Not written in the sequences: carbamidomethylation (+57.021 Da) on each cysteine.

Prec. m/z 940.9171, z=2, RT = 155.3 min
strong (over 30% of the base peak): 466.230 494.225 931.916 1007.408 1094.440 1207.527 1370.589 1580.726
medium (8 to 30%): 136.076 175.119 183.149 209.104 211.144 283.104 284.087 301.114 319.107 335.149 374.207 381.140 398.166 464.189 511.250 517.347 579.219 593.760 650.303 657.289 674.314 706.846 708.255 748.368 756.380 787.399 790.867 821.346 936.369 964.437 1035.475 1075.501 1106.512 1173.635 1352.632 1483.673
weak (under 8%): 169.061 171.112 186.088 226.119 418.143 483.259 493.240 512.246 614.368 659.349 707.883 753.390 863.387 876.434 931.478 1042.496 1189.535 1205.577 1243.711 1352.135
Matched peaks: y1 175.12; y2 335.15; y3 464.19; y4 579.22; y5 708.26; y6 821.35; y7 936.37; y8 1007.41; y9 1094.44; y10 1207.53; y11 1370.59; y12 1483.67; y13 1580.73; y13²⁺ 790.87; b2 186.09; b3 301.11; b4 398.17; b5 511.25; b6 674.31; b7 787.40; b2-NH3 169.06; b3-H2O 283.10; b3-NH3 284.09; b4-NH3 381.14; b5-H2O 493.24; b5-NH3 494.23; b6-NH3 657.29; a5 483.26; parent-H2O²⁺ 931.92; int(PI-CO) 183.15; int(PI) 211.14; int(PIY) 374.21; immonium Y 136.08
Ranking:
* QGDPIYLSADLEDECR, probability 0.50
* QGDPLYLSADLEDECR, probability 0.50
The sequence fits with Ile and with Leu.
Precursor neutral mass: 1879.820 Da

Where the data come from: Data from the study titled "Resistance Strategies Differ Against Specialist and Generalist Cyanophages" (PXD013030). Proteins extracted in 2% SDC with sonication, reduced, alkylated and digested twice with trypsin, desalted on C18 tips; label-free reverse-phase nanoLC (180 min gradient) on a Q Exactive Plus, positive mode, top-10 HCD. Experimental condition: organism: Synechococcus; treatment: cyanophage infection. Protease: trypsin. Acquired with HCD fragmentation.